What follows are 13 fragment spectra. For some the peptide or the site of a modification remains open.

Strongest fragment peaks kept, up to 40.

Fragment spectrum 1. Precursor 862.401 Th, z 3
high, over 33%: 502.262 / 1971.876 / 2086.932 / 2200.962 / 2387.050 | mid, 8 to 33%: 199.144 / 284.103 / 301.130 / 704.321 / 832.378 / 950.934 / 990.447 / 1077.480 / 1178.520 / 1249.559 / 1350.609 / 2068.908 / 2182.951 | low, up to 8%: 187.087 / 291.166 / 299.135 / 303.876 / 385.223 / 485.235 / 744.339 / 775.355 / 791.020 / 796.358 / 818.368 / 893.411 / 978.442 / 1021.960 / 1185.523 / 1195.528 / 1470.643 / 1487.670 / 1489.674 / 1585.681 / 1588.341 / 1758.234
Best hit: VVWN(deam)NADNAIHTATSGTGASDPNSGK
Estimated probability: 0.55
Runners-up: VVWNN(deam)ADNAIHTATSGTGASDPNSGK [0.35]
Assignments (best match): 199.144 = b2; 291.166 = y3; 299.135 = internal-PNS; 385.223 = b3; 485.235 = y5-NH3; 502.262 = y5; 704.321 = y7; 744.339 = y16(2+); 775.355 = y8; 796.358 = y24(3+); 818.368 = b16-NH3(2+); 832.378 = y9; 893.411 = y19(2+); 950.934 = y20(2+); 990.447 = y11; 1077.480 = y12; 1178.520 = y13; 1185.523 = y24-NH3(2+); 1249.559 = y14; 1350.609 = y15; 1470.643 = y16-NH3; 1487.670 = y16; 2068.908 = y22-NH3; 2182.951 = y23-H2O; 2200.962 = y23; 2387.050 = y24

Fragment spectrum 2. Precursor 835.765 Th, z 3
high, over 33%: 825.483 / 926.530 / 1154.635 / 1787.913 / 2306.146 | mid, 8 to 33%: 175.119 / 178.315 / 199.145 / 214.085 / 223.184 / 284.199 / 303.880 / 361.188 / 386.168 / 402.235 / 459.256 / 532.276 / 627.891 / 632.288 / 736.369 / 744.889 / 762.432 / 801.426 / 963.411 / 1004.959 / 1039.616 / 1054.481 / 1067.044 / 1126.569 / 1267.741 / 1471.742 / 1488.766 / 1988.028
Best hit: VVSSGSSIGEIQESVNSLKAELDR at M+1
Estimated probability: 0.90
Assignments: 175.119 = y1; 199.145 = b2; 532.276 = y4; 736.369 = y13-NH3(2+); 744.889 = y13(2+); 801.426 = y14(2+); 1126.569 = b12-H2O; 1471.742 = y13-NH3; 1488.766 = y13; 1787.913 = y16; 1988.028 = y18; 2306.146 = y22

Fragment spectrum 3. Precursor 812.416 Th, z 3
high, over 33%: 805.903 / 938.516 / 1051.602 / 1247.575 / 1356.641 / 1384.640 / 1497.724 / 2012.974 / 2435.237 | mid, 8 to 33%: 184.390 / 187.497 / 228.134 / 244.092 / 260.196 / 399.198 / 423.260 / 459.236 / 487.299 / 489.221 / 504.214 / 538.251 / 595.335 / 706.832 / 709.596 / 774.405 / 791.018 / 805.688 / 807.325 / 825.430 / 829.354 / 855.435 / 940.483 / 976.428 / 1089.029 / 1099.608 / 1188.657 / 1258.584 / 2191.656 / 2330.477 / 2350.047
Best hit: DRW(diox)PGGQFVTAHIIVSTDYLK
Estimated probability: 0.80
Assignments: 260.196 = y2; 423.260 = y3; 538.251 = b9(2+); 805.903 = b14(2+); 825.430 = y7; 829.354 = b7; 855.435 = b15(2+); 938.516 = y8; 940.483 = b17-H2O(2+); 976.428 = b8; 1051.602 = y9; 1188.657 = y10; 1247.575 = b11; 1356.641 = a12; 1384.640 = b12; 1497.724 = b13; 2012.974 = b18; 2435.237 = precursor

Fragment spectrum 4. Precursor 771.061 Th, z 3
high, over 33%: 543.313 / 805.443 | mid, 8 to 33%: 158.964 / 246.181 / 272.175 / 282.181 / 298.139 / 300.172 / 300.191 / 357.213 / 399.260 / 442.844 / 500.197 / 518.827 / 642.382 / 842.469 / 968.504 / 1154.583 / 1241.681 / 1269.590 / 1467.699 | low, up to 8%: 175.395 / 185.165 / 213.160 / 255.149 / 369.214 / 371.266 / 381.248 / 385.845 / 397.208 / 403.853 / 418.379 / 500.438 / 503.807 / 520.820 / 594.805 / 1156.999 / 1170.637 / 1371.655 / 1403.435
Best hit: VSIVLGSSTPTN(deam)GEYYVPAEVK
Estimated probability: 0.90
Assignments: 185.165 = internal-IV-CO; 213.160 = internal-IV; 246.181 = y2; 282.181 = b3-H2O; 298.139 = internal-PAE; 300.191 = b3; 357.213 = y3-H2O; 371.266 = a4; 381.248 = b4-H2O; 397.208 = internal-VPAE; 399.260 = b4; 500.197 = internal-PTN(deam)GE; 543.313 = y5; 642.382 = y6; 805.443 = y7; 968.504 = y8; 1269.590 = y11; 1467.699 = y13

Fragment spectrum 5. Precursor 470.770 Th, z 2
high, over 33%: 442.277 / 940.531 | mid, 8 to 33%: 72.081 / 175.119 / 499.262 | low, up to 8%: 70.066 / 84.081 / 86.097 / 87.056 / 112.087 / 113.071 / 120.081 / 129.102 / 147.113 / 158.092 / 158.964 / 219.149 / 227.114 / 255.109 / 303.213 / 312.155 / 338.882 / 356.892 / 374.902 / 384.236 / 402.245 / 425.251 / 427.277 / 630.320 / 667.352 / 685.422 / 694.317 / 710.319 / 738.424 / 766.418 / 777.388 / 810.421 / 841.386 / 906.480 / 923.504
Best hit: LNRDPAVR
Estimated probability: 0.95
Assignments: 70.066 = immonium P; 72.081 = immonium V; 86.097 = immonium L/I; 87.056 = immonium N; 112.087 = immonium R-NH3; 158.092 = y1-NH3; 175.119 = y1; 384.236 = b3; 425.251 = y4-NH3; 442.277 = y4; 499.262 = b4; 667.352 = b6; 738.424 = a7; 766.418 = b7; 810.421 = y7-NH3; 940.531 = precursor

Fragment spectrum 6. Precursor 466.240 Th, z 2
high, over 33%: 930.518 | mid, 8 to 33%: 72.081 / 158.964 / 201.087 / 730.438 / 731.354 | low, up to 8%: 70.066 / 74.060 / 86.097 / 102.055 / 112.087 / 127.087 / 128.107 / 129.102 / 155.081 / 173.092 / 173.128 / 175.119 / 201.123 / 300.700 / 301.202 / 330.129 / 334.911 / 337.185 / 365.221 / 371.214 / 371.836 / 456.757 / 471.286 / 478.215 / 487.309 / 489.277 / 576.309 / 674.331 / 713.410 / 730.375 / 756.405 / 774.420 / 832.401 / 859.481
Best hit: VTGPVDESK
Estimated probability: 0.80
Assignments: 70.066 = immonium P; 72.081 = immonium V; 74.060 = immonium T; 102.055 = immonium E; 129.102 = y1-H2O; 173.128 = a2; 201.123 = b2; 337.185 = b4-H2O; 478.215 = y4; 674.331 = y6; 731.354 = y7; 832.401 = y8

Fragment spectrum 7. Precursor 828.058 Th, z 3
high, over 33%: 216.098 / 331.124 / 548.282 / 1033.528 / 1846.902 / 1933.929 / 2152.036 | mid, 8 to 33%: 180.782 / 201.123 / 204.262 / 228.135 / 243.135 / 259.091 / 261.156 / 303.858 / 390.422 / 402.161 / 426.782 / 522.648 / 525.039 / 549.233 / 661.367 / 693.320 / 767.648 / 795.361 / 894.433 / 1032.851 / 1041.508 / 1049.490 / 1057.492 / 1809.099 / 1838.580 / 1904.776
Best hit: TNDAFSPNPAQANVGDTVIWTNK with a sodium ion in place of a proton (+21.982 Da); the site is not settled
Estimated probability: 0.40
Assignments: 201.123 = internal-TV; 216.098 = b2; 261.156 = y2; 331.124 = b3; 402.161 = b4; 548.282 = y4; 549.233 = b5; 661.367 = y5; 1846.902 = y17; 1933.929 = y18; 2152.036 = y20

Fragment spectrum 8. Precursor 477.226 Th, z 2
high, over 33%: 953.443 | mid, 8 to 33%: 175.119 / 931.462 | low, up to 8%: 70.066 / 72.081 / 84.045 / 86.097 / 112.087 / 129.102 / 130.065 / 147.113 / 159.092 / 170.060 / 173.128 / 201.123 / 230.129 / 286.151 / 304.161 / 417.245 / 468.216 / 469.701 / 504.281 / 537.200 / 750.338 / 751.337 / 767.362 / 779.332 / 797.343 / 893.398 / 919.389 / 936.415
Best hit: WAQELER with a sodium ion in place of a proton (+21.982 Da) (unlocalised)
Estimated probability: 0.75
Assignments: 84.045 = immonium E-H2O; 86.097 = immonium L/I; 112.087 = immonium R-NH3; 159.092 = immonium W; 175.119 = y1; 230.129 = a2; 286.151 = y2-H2O; 304.161 = y2; 417.245 = y3; 468.216 = precursor-H2O(2+); 750.338 = y6-NH3; 751.337 = a6; 767.362 = y6; 779.332 = b6; 953.443 = precursor

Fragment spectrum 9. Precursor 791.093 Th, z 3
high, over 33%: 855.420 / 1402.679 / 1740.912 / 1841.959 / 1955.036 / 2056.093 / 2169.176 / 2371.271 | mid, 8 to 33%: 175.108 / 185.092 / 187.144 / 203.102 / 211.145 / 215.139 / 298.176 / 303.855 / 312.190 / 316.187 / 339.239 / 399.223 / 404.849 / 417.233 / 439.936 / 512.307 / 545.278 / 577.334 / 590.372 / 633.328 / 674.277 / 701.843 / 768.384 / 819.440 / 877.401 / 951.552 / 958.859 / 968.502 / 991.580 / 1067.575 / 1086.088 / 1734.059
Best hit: TTLTLTPLKPTDVLSSAFGGTTK with a sodium ion in place of a proton (+21.982 Da) (unlocalised)
Estimated probability: 0.90
Assignments: 175.108 = y3(2+); 185.092 = b2-H2O; 187.144 = internal-TL-CO; 203.102 = b2; 211.145 = internal-PL; 215.139 = internal-TL; 298.176 = b3-H2O; 312.190 = internal-LTP; 316.187 = b3; 339.239 = internal-PLK; 399.223 = b4-H2O; 417.233 = b4; 512.307 = b5-H2O; 701.843 = y14(2+); 768.384 = y8; 855.420 = y9; 968.502 = y10; 1067.575 = y11; 1402.679 = y14; 1740.912 = y17; 1841.959 = y18; 1955.036 = y19; 2056.093 = y20; 2169.176 = y21; 2371.271 = precursor

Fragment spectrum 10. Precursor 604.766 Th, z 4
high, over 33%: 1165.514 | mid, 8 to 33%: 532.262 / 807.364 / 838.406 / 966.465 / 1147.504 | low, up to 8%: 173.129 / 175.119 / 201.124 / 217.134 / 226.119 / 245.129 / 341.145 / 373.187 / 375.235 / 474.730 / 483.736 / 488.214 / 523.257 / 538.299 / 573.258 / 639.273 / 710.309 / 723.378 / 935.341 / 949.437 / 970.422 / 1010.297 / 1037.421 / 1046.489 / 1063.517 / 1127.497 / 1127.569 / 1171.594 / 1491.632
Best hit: TGDNVYM(ox)KYN(deam)DKYPADYADR
Estimated probability: 0.70
Runners-up: TGDN(deam)VYM(ox)KYNDKYPADYADR [0.15]
Assignments (best match): 175.119 = y1; 639.273 = y5; 710.309 = y6; 807.364 = y7; 970.422 = y8; 1491.632 = y12

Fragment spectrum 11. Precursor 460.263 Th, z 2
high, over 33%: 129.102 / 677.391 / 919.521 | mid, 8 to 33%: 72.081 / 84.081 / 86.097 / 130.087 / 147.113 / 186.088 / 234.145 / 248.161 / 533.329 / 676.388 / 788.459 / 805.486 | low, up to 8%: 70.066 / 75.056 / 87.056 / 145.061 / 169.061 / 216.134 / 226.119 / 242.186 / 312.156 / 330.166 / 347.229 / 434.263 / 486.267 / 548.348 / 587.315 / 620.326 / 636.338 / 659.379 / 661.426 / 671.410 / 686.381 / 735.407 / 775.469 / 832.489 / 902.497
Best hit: SGNKVTVSK
Estimated probability: 0.99
Assignments: 72.081 = immonium V; 84.081 = immonium K-NH3; 87.056 = immonium N; 129.102 = y1-H2O; 130.087 = y1-NH3; 145.061 = b2; 147.113 = y1; 216.134 = y2-H2O; 234.145 = y2; 434.263 = y4; 486.267 = b5; 533.329 = y5; 587.315 = b6; 661.426 = y6; 686.381 = b7; 775.469 = y7; 832.489 = y8; 919.521 = precursor

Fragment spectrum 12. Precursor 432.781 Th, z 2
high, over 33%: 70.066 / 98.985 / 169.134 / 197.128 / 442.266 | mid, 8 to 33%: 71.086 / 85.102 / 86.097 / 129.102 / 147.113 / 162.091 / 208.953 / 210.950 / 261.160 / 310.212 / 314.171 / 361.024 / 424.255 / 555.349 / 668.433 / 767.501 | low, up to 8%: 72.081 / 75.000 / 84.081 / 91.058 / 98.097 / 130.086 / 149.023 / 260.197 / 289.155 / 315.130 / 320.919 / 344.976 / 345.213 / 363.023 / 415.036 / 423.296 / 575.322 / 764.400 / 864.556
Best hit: PVLIPPTK
Estimated probability: 0.99
Assignments: 70.066 = immonium P; 72.081 = immonium V; 84.081 = immonium K-NH3; 86.097 = immonium L/I; 129.102 = y1-H2O; 130.086 = y1-NH3; 147.113 = y1; 169.134 = a2; 197.128 = b2; 310.212 = b3; 345.213 = y3; 423.296 = b4; 424.255 = y4-H2O; 442.266 = y4; 555.349 = y5; 668.433 = y6; 767.501 = y7; 864.556 = precursor

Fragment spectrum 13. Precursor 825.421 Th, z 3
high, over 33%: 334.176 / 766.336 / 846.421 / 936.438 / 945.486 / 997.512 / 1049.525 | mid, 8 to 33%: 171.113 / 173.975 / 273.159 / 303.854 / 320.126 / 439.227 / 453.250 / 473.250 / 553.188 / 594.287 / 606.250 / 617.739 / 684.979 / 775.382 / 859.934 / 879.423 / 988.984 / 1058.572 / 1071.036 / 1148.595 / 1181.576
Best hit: IGYFPNINHAQAVIGLGN(deam)GDFQK
Estimated probability: 0.90
Assignments: 171.113 = b2; 320.126 = internal-GDF; 334.176 = b3; 439.227 = internal-PNIN; 594.287 = y5; 766.336 = y7; 879.423 = y8; 936.438 = y9; 988.984 = y19-NH3(2+); 997.512 = y19(2+); 1049.525 = y10; 1071.036 = y20(2+); 1148.595 = y11

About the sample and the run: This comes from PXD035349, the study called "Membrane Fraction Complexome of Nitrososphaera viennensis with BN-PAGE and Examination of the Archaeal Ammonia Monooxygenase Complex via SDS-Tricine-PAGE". Origin (species): Nitrososphaera viennensis EN76. Membrane fractions were isolated by ultracentrifugation, solubilised with DDM and separated by 3-12% BN-PAGE or 15% SDS-Tricine-PAGE. Gel bands were reduced, alkylated and digested with trypsin, chymotrypsin or GluC, then desalted on C18 StageTips. Analysis by nanoLC-MS/MS on a Q Exactive HF-X with HCD. Cleaved with trypsin. Fragment peaks have been charge-reduced to 1+ wherever their charge could be determined.